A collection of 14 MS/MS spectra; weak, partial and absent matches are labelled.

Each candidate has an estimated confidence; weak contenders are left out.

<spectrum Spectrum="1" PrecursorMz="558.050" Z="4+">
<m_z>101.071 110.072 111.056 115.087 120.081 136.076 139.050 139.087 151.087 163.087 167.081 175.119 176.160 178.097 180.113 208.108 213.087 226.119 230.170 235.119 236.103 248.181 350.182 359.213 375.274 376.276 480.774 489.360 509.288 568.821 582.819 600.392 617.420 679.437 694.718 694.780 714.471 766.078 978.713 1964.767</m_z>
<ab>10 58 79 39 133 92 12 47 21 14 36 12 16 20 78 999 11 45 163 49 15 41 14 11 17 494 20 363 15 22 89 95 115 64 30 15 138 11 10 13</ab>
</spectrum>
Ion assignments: no ion series assigned
Likeliest peptide: no peptide assigned

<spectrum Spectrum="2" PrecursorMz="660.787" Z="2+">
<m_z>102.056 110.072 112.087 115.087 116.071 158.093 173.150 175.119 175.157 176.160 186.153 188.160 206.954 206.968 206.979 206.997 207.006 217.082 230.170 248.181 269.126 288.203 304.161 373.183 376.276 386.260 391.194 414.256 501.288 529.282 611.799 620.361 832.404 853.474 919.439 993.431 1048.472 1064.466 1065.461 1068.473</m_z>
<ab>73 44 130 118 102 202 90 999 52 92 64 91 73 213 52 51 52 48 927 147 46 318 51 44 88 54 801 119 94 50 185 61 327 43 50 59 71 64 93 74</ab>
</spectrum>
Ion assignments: E immonium at 102.056 | R-NH3 immonium at 112.087 | y1-NH3 at 158.093 | y1 at 175.119 | int SE at 217.082 | cleaved tag at 230.170 | y2 at 304.161 | y3-H2O at 373.183 | a2 at 386.260 | y3 at 391.194 | b2 at 414.256 | b3 at 501.288 | p-H3PO4++ at 611.799 | b6-H3PO4 at 832.404 | b7-H3PO4 at 919.439 | b8-H3PO4 at 1048.472
Likeliest peptide: [TMT6plex]-PSSFS[Phospho]DSER
Estimated probability: 75%
Could also be: [TMT6plex]-PSS[Phospho]FSDSER 15%
The site of the modification is ambiguous.

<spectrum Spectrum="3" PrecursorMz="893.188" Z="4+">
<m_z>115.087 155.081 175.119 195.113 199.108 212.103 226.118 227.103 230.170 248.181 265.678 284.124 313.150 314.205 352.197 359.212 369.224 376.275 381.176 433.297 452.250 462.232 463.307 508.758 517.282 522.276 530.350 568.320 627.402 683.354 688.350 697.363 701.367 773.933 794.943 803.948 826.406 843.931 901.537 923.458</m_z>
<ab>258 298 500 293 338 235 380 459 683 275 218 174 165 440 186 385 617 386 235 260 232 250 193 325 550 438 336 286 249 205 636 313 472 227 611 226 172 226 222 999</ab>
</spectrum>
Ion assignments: no ion series assigned
Likeliest peptide: unknown

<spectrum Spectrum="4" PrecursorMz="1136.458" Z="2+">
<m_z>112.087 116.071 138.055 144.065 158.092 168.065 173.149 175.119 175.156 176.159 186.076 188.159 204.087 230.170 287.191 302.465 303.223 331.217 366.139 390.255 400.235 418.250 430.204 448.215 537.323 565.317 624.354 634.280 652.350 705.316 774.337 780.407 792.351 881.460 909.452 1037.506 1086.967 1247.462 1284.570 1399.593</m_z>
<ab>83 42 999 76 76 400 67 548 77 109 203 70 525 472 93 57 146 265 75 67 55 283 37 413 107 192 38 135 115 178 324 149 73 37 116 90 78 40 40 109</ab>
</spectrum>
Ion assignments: R-NH3 immonium at 112.087 | y1-NH3 at 158.092 | y1 at 175.119 | cleaved tag at 230.170 | a1 at 303.223 | b1 at 331.217 | a2 at 390.255 | b2-H2O at 400.235 | b2 at 418.250 | y4-H2O at 430.204 | y4 at 448.215 | a3 at 537.323 | b3 at 565.317 | a4 at 624.354 | y6 at 634.280 | b4 at 652.350 | y7 at 705.316 | y8-H3PO4 at 774.337 | b5 at 780.407 | a6 at 881.460 | b6 at 909.452 | b7 at 1037.506 | p-H3PO4++ at 1086.967 | b9 at 1284.570 | b10 at 1399.593
Likeliest peptide: [TMT6plex]-TSFSQEQSC[Carbamidomethyl]DS[Phospho]AGEGSER at M+1
Estimated probability: 90%
Could also be: [TMT6plex]-TSFSQEQS[Phospho]C[Carbamidomethyl]DSAGEGSER at M+1 5%
The site of the modification is ambiguous.
Modified residues: a TMT 6/10/11-plex tag on the N-terminus, carbamidomethylation on C9 and phosphorylation on S11
Formula: C83[13C]4H137N25[15N]O41PS

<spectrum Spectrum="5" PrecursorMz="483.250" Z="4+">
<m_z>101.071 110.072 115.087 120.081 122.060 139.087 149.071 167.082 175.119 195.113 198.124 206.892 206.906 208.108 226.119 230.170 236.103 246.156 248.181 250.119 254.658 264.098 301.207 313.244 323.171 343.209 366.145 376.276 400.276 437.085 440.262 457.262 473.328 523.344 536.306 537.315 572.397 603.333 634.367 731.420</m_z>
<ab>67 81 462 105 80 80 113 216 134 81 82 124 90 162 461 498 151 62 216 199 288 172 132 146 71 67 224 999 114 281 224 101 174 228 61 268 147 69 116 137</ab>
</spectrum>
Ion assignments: Q immonium at 101.071 | y1 at 175.119 | cleaved tag at 230.170 | y2 at 246.156 | b1 at 301.207 | y3 at 343.209 | y4 at 440.262 | b3-H3PO4 at 457.262 | y5 at 537.315 | y6 at 634.367 | y7 at 731.420
Likeliest peptide: [TMT6plex]-ASS[Phospho]PPPQPQPPPPPAR
Estimated probability: 80%
Could also be: [TMT6plex]-AS[Phospho]SPPPQPQPPPPPAR 20%
The site of the modification is ambiguous.

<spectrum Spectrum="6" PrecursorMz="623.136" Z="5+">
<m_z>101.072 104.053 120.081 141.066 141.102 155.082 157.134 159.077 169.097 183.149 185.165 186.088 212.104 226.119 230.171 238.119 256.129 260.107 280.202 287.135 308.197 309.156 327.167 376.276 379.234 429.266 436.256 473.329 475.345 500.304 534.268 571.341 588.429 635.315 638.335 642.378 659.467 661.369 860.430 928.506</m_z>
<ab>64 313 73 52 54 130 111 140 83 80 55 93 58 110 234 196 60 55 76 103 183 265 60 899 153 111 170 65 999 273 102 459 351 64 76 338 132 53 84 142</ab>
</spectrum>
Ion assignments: no ion series assigned
Likeliest peptide: unassigned

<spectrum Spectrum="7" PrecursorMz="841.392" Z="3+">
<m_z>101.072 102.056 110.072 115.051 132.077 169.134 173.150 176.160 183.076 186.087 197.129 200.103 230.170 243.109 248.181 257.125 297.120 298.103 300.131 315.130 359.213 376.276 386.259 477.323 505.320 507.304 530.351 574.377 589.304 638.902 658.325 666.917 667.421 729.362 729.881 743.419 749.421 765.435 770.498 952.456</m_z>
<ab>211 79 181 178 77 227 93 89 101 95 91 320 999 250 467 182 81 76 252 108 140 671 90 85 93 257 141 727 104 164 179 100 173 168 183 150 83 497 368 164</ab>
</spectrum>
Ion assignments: E immonium at 102.056 | cleaved tag at 230.170 | b1 at 359.213 | y1 at 376.276 | y2 at 477.323 | y3 at 574.377 | b3 at 589.304 | y10-H3PO4++ at 638.902 | b4-H3PO4 at 658.325 | b5-H3PO4 at 729.362 | y5 at 770.498
Likeliest peptide: [TMT6plex]-ETES[Phospho]APGS[Phospho]PRAVT[Phospho]PVPTK[TMT6plex]
Estimated probability: 95%
Modified residues: a TMT 6/10/11-plex tag on the N-terminus, phosphorylation on S4, phosphorylation on S8, phosphorylation on T13 and a TMT 6/10/11-plex tag on K18
Formula: C94[13C]8H173N24[15N]2O41P3

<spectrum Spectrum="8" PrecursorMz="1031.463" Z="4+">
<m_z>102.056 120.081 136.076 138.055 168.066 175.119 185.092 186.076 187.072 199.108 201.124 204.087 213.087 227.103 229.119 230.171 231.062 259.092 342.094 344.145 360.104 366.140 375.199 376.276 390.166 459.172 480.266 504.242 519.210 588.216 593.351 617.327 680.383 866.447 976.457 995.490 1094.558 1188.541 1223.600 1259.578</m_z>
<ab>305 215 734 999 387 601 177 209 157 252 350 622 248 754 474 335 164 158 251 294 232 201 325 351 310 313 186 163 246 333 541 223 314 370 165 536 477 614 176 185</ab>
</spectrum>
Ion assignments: no ion series assigned
Likeliest peptide: none found

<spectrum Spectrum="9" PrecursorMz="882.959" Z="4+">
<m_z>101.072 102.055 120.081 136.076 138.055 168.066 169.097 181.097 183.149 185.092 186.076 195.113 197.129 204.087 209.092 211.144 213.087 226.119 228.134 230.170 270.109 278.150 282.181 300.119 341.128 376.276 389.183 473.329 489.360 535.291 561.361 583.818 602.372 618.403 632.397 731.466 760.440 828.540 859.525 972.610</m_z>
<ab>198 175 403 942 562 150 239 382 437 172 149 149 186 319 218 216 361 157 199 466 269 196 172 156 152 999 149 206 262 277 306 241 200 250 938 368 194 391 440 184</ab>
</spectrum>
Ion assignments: no ion series assigned
Likeliest peptide: unidentified

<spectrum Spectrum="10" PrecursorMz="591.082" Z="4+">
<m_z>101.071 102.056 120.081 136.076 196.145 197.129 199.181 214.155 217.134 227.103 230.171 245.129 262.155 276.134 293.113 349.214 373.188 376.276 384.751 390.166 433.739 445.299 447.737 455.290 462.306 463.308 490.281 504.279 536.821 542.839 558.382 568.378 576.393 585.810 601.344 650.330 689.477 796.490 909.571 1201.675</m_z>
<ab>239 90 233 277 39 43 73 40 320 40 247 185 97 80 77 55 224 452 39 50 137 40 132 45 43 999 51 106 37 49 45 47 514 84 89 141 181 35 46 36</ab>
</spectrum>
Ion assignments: Q immonium at 101.071 | E immonium at 102.056 | F immonium at 120.081 | Y immonium at 136.076 | int PF-CO at 217.134 | int EP at 227.103 | cleaved tag at 230.171 | int PF at 245.129 | int FQ at 276.134 | int YE at 293.113 | b4-H3PO4++ at 349.214 | int PFQ at 373.188 | y1 at 376.276 | int YEP at 390.166 | y2-H2O at 445.299 | b5++ at 447.737 | b6-H3PO4++ at 455.290 | y2 at 463.308 | b6++ at 504.279 | b7-H3PO4++ at 536.821 | y3-H2O at 558.382 | b3-H3PO4 at 568.378 | y3 at 576.393 | b7++ at 585.810 | b8-H3PO4++ at 601.344 | b8++ at 650.330 | y4 at 689.477 | b5-H3PO4 at 796.490 | b6-H3PO4 at 909.571 | b8-H3PO4 at 1201.675
Likeliest peptide: [TMT6plex]-RLS[Phospho]EVIYEPFQLLSK[TMT6plex] at M+1
Estimated probability: 99%
Modified residues: a TMT 6/10/11-plex tag on the N-terminus, phosphorylation on S3 and a TMT 6/10/11-plex tag on K15
Formula: C101[13C]8H177N22[15N]2O31P

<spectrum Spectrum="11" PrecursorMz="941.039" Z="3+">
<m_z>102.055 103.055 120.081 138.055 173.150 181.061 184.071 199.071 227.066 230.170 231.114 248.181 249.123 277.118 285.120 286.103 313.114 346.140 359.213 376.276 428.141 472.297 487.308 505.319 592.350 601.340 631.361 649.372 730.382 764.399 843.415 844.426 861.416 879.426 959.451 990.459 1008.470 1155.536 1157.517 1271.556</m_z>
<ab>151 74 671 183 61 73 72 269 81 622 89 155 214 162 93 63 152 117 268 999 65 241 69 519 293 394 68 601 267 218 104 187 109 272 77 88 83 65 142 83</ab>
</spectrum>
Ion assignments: no ion series assigned
Likeliest peptide: not identified

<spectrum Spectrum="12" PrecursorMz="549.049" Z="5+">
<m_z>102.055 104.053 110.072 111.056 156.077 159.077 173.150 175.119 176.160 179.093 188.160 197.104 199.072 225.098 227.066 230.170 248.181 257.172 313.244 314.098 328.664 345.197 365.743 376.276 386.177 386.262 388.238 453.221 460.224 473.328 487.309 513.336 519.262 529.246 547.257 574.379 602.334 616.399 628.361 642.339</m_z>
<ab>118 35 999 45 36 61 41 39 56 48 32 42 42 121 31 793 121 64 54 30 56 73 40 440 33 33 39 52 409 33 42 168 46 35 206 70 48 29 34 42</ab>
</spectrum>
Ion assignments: no ion series assigned
Likeliest peptide: none found

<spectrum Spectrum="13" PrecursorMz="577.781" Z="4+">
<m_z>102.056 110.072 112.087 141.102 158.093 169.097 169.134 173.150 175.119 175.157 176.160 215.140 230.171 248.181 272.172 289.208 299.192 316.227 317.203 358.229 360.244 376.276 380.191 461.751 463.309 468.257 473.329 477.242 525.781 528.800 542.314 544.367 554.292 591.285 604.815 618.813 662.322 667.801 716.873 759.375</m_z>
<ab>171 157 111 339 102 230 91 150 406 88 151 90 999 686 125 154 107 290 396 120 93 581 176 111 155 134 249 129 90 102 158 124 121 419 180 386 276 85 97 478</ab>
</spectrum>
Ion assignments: no ion series assigned
Likeliest peptide: unassigned

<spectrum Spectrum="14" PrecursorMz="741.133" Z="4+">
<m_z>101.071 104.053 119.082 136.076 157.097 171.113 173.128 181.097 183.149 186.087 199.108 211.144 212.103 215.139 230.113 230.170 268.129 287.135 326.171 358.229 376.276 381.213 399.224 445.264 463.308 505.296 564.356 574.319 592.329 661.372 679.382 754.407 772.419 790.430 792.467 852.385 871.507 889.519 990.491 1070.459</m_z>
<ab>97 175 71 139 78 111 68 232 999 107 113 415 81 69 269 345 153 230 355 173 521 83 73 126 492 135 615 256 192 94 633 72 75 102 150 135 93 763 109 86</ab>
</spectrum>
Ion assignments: no ion series assigned
Likeliest peptide: unidentified

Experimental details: Sampled organism(s): Homo sapiens. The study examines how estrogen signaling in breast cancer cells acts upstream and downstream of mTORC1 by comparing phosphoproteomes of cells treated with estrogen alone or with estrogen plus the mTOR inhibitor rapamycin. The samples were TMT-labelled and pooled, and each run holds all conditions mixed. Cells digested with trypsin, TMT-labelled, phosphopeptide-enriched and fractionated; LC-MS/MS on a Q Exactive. Instrument = Q Exactive.